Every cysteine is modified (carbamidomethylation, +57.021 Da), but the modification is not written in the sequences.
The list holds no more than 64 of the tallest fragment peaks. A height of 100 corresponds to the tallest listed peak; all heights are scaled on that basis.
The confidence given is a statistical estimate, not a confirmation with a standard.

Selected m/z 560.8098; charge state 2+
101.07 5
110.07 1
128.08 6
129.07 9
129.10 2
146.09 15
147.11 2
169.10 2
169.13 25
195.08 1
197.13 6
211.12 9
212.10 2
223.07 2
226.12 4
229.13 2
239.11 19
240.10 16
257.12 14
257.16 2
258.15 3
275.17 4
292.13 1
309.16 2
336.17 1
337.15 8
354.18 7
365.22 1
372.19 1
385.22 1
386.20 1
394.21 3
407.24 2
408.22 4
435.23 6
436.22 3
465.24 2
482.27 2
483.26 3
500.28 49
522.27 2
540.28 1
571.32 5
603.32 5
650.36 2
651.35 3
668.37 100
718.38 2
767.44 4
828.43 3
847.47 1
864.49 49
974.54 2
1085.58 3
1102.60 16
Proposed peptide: QQPVPAPQQK (high, 99%)
Chemical formula: C49H81N15O15
Peaks accounted for:
101.07 5 a(1)
110.07 1 ?
128.08 6 ?
129.07 9 ?
129.10 2 y(1)-H2O
146.09 15 ?
147.11 2 y(1)
169.10 2 int PA
169.13 25 int PV-CO
195.08 1 ?
197.13 6 int PV
211.12 9 ?
212.10 2 ?
223.07 2 ?
226.12 4 int QP
229.13 2 a(2)
239.11 19 b(2)-H2O
240.10 16 b(2)-NH3
257.12 14 b(2)
257.16 2 y(2)-H2O
258.15 3 y(2)-NH3
275.17 4 y(2)
292.13 1 ?
309.16 2 ?
336.17 1 b(3)-H2O
337.15 8 b(3)-NH3
354.18 7 b(3)
365.22 1 int PVPA
372.19 1 ?
385.22 1 y(3)-H2O
386.20 1 y(3)-NH3
394.21 3 int PAPQ
407.24 2 ?
408.22 4 ?
435.23 6 b(4)-H2O
436.22 3 b(4)-NH3
465.24 2 ?
482.27 2 y(4)-H2O
483.26 3 y(4)-NH3
500.28 49 y(4)
522.27 2 int PAPQQ
540.28 1 ?
571.32 5 y(5)
603.32 5 b(6)-H2O
650.36 2 ?
651.35 3 y(6)-NH3
668.37 100 y(6)
718.38 2 b(7)
767.44 4 y(7)
828.43 3 b(8)-H2O
847.47 1 y(8)-NH3
864.49 49 y(8)
974.54 2 ?
1085.58 3 ?
1102.60 16 ?

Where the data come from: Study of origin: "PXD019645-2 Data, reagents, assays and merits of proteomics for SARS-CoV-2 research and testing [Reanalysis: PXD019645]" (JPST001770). The protease here was trypsin. MS used: Orbitrap Fusion Lumos.